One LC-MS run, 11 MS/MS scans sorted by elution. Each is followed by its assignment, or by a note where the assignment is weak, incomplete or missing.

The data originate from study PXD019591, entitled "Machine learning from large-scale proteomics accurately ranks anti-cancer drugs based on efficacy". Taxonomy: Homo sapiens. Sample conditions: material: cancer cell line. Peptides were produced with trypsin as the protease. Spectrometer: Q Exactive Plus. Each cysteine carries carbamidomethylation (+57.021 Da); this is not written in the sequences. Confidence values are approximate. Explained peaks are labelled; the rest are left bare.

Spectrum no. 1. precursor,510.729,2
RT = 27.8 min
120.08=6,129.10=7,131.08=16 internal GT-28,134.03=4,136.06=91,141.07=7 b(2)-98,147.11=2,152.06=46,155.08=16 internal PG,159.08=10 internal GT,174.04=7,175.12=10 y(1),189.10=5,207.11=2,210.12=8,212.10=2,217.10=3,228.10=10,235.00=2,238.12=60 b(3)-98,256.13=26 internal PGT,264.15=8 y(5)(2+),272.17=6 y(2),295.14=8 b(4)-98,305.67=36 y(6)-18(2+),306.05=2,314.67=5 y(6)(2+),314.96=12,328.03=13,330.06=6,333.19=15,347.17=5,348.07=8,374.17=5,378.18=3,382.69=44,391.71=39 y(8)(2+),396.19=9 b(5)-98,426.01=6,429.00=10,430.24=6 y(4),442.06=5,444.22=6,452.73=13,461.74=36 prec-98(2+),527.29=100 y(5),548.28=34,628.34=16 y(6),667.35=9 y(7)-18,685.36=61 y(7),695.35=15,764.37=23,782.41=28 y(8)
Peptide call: S[Phospho]APGTPGTPR [confident, 99%]

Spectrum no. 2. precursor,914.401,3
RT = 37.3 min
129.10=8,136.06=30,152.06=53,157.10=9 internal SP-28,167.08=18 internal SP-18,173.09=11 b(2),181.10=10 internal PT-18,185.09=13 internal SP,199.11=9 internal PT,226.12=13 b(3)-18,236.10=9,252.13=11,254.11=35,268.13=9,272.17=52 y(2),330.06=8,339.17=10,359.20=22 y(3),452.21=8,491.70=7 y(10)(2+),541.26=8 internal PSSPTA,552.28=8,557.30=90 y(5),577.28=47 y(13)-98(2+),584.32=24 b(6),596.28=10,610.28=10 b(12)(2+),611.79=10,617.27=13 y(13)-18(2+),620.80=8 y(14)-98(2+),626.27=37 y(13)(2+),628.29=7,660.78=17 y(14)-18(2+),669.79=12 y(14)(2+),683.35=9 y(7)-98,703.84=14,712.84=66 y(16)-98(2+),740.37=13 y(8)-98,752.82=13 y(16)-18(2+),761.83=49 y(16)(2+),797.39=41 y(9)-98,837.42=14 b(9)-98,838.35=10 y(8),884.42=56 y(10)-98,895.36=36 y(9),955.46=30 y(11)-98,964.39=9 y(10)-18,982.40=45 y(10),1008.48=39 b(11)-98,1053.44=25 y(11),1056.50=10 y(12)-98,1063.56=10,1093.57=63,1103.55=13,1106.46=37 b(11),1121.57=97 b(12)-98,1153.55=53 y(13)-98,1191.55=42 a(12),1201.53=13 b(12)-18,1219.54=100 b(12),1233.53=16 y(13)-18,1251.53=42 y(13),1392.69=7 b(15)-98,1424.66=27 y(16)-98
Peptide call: ATASPRPS[Phospho]SGNIPSSPTASGGGS[Phospho]PTSPR [tentative, 45%]; or ATASPRPSS[Phospho]GNIPSSPTASGGGS[Phospho]PTSPR [doubtful, 35%]; or ATAS[Phospho]PRPSSGNIPSSPTASGGGS[Phospho]PTSPR [doubtful, 15%]

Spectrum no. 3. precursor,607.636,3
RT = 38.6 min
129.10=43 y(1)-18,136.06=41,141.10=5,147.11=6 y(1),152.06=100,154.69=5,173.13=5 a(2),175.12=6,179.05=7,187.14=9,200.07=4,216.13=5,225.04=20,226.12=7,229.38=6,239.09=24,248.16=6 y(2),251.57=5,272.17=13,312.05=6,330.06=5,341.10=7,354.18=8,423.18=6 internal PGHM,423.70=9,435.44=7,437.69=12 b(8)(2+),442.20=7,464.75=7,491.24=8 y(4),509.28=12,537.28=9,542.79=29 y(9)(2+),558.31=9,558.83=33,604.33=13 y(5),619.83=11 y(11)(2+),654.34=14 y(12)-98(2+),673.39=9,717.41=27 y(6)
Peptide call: ISSKS[Phospho]PGHMVILDQTK [fairly confident, 95%]

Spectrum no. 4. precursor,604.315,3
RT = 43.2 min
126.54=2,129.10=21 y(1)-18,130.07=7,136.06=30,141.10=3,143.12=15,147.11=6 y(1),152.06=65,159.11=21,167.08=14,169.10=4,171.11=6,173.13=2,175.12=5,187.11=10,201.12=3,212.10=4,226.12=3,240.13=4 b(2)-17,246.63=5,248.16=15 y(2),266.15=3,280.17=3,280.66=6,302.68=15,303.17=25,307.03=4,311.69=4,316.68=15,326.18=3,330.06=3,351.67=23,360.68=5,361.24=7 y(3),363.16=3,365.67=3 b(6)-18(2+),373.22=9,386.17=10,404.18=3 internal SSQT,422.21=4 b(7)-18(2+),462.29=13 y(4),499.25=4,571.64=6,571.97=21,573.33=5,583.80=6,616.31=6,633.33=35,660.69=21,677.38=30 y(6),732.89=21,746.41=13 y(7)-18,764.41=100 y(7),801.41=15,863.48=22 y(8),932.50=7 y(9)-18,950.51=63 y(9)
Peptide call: QKNS[Phospho]PLLSVSSQTITK [confident, 98%]

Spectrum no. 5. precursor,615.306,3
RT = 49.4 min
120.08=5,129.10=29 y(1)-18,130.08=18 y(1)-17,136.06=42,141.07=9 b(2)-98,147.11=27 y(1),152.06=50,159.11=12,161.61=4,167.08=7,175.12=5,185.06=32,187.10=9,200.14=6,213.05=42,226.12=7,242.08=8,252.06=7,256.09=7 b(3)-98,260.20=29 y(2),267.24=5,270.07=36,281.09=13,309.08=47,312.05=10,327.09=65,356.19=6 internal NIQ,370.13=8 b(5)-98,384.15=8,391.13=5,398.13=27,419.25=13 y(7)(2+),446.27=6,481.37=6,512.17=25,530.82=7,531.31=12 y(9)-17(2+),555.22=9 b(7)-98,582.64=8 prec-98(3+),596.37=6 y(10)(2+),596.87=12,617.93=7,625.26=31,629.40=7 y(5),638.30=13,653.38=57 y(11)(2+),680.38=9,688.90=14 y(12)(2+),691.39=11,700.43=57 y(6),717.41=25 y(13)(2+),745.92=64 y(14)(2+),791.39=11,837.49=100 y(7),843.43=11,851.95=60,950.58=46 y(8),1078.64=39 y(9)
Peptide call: AS[Phospho]DGGANIQLHAQQLLK [confident, 99%]

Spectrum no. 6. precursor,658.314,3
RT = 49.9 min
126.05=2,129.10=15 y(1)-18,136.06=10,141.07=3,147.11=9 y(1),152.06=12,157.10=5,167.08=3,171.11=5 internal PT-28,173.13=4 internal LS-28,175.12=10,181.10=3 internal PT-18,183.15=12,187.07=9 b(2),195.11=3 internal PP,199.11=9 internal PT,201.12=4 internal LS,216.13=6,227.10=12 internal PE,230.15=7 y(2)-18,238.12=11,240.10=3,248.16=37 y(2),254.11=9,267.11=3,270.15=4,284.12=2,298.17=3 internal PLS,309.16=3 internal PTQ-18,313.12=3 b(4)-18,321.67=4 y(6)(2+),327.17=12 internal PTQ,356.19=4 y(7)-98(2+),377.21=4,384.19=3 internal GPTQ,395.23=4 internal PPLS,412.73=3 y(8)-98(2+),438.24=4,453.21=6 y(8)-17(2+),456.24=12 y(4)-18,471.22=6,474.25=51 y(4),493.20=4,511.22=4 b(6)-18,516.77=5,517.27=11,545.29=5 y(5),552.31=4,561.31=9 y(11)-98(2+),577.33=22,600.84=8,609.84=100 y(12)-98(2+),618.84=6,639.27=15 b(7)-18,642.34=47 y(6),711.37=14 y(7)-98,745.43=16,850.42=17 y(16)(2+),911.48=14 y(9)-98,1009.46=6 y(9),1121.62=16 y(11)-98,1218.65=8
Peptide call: ADSGPTQPPLSLS[Phospho]PAPETK [confident, 99%]

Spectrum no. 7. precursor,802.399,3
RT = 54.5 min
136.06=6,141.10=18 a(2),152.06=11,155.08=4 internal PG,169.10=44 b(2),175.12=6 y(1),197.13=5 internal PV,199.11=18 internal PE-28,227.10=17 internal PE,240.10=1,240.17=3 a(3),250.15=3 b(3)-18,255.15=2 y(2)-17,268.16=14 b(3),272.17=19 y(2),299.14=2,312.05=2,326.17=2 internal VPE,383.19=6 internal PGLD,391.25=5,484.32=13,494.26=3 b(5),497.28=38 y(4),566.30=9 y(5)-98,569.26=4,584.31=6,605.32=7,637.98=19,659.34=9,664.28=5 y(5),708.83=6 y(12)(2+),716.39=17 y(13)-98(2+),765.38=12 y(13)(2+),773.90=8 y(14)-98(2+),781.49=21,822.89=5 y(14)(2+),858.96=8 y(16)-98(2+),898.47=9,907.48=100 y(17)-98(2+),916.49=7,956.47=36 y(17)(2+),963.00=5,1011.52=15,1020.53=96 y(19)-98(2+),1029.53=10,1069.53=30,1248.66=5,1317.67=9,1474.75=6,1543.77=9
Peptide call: APVPEPGLDLSLSPRPDS[Phospho]PQPR [fairly confident, 85%]; or APVPEPGLDLSLS[Phospho]PRPDSPQPR [doubtful, 10%]

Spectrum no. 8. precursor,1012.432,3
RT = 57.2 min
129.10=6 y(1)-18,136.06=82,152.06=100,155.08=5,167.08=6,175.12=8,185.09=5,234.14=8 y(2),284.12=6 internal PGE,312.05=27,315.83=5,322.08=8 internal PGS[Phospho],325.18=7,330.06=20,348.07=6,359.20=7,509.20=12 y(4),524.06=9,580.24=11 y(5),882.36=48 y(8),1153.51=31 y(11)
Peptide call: TSTYDNVPSLPGS[Phospho]PGEEASALSSQACDSK [doubtful, 25%]; or TSTYDNVPS[Phospho]LPGSPGEEASALSSQACDSK [doubtful, 10%]; or TS[Phospho]TYDNVPSLPGSPGEEASALSSQACDSK [doubtful, 10%]; or TSTY[Phospho]DNVPSLPGSPGEEASALSSQACDSK [doubtful, 5%]; or other [tentative, 50%]

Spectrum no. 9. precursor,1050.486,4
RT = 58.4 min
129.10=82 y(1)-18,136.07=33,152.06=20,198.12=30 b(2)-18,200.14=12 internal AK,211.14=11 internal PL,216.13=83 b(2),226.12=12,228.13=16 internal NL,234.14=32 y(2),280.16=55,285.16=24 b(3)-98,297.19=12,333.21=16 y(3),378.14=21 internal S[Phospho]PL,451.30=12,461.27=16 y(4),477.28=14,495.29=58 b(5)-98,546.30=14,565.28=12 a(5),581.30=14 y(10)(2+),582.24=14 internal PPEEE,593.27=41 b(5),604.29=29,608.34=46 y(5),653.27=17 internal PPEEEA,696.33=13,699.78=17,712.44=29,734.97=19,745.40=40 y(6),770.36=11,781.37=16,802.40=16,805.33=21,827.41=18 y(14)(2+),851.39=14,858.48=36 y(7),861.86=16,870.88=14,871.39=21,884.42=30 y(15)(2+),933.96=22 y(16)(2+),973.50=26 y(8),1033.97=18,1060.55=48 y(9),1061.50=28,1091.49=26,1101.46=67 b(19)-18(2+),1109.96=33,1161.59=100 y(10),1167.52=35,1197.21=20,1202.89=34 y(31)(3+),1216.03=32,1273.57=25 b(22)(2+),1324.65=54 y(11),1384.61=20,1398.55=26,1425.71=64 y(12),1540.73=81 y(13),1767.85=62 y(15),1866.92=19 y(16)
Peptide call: SKS[Phospho]PLPPEEEAKDEEEDQTLVNLDTYTSDLHFQVSK [fairly confident, 85%]; or S[Phospho]KSPLPPEEEAKDEEEDQTLVNLDTYTSDLHFQVSK [doubtful, 15%]

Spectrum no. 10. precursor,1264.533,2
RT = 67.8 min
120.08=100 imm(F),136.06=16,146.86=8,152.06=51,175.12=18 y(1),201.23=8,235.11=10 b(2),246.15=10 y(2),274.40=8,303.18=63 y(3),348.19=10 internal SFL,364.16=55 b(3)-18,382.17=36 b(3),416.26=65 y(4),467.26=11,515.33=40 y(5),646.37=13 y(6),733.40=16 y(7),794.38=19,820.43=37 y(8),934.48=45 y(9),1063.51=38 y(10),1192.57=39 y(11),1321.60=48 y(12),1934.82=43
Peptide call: FSFLAS[Phospho]DTEEEEENSSMVLGAR [tentative, 55%]; or FSFLASDT[Phospho]EEEEENSSMVLGAR [tentative, 40%]

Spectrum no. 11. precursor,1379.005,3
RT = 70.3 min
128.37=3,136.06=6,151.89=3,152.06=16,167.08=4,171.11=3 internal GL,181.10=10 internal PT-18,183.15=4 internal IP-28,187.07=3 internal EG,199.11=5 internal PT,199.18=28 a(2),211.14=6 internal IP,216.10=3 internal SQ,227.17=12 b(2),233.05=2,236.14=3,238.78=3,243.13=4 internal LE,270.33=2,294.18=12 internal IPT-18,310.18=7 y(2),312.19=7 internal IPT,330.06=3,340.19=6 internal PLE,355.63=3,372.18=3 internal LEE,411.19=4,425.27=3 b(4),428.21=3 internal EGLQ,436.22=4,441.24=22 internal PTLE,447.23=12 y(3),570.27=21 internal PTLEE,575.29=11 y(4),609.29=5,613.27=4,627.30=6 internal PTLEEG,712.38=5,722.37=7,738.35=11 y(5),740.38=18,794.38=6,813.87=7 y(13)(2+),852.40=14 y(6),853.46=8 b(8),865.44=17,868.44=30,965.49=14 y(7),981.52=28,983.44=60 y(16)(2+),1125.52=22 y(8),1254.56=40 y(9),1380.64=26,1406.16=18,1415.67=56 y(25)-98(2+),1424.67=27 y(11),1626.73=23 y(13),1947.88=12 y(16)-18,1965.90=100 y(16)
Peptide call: IIPTLEEGLQLPS[Phospho]PTATSQLPLESDAVECLNYQHYK [tentative, 55%]; or IIPTLEEGLQLPSPTATS[Phospho]QLPLESDAVECLNYQHYK [doubtful, 15%]; or IIPTLEEGLQLPSPTAT[Phospho]SQLPLESDAVECLNYQHYK [doubtful, 10%]; or IIPTLEEGLQLPSPT[Phospho]ATSQLPLESDAVECLNYQHYK [doubtful, 5%]